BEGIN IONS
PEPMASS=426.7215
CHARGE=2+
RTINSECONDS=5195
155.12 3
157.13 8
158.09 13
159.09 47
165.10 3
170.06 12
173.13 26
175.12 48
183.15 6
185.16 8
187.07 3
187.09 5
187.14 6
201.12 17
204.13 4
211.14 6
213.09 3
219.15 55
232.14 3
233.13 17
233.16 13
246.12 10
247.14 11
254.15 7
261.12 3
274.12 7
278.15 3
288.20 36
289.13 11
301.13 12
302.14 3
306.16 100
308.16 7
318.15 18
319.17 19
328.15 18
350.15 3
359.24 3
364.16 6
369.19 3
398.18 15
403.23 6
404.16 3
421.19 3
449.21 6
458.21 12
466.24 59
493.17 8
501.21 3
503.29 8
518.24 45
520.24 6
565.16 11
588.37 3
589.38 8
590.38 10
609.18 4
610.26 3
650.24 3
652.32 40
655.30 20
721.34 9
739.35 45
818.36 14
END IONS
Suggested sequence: LSWFSGR 0.99
PTMs: none
Monoisotopic mass: 851.4290 Da
Mass error: -0.6 ppm
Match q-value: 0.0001
Protein's organism: Ruegeria pomeroyi
Precursor neutral mass: 851.428 Da
Matched peaks: y1 175.12; y2 232.14; y3 319.17; y4 466.24; y5 652.32; y6 739.35; b2 201.12; y1-NH3 158.09; y3-NH3 302.14; y4-NH3 449.21; y5-NH3++ 318.15; y6-H2O 721.34; b3-H2O 369.19; a2 173.13; imm(W) 159.09
Looks chimeric with: FVLPYHPDMR [z=3] - b2 247.14; y2 306.16; y3 421.19; y4 518.24; y5 655.30; y6 818.36

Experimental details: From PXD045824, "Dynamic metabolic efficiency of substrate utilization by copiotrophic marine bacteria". Species in the dataset: Alteromonas macleodii and Ruegeria pomeroyi DSS-3. The sample: strain: DSS-3; material: cells; medium: acetate. Proteins were subjected to digestion with trypsin. The measurements were made on Orbitrap Fusion.